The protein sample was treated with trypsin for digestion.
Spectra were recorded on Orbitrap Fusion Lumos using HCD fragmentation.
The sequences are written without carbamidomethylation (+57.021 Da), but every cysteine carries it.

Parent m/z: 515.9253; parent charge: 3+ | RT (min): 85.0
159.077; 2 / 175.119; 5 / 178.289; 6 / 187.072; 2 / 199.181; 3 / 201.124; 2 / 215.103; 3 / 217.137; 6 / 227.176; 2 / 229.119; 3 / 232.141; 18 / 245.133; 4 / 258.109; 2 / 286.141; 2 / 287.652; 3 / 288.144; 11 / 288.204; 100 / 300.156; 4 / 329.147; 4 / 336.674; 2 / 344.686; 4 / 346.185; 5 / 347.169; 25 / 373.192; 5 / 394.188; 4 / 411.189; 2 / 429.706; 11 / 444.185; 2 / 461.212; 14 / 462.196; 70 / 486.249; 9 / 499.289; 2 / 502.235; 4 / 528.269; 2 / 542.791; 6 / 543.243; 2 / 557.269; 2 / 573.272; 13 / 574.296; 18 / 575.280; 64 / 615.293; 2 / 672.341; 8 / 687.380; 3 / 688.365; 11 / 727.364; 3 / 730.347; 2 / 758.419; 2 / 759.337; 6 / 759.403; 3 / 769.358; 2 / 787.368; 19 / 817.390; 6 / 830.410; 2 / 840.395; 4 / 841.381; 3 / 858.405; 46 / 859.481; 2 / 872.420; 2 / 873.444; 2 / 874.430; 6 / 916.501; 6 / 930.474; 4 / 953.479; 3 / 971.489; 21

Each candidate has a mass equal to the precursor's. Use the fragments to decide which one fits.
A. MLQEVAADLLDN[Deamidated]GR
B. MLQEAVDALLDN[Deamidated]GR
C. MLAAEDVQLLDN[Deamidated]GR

Result: B, MLQEAVDALLDN[Deamidated]GR. Counting the matched b and y ions gives 15 for A, 18 for B and 12 for C.

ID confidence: very strong, 98%
Ions assigned: 462.196 -> y4; 575.280 -> y5; 858.405 -> b8; 347.169 -> y3; 971.489 -> b9; 787.368 -> b7; 232.141 -> y2; 573.272 -> b5; 288.144 -> y5²⁺; 688.365 -> y6; 672.341 -> b6; 874.430 -> y8; 217.137 -> a2; 373.192 -> b3; 175.119 -> y1; 502.235 -> b4; 245.133 -> b2; 344.686 -> y6²⁺; 300.156 -> internal EAV; 329.147 -> internal QEA; 840.395 -> b8-H2O; 759.403 -> y7; 199.181 -> internal LL-CO; 229.119 -> internal LD; 953.479 -> b9-H2O; 841.381 -> b8-NH3; 215.103 -> internal VD; 769.358 -> b7-H2O; 258.109 -> internal QE; 201.124 -> internal LD-CO; 830.410 -> a8; 444.185 -> y4-H2O; 286.141 -> internal AVD; 557.269 -> y5-H2O; 187.072 -> internal DA; 159.077 -> internal DA-CO; 227.176 -> internal LL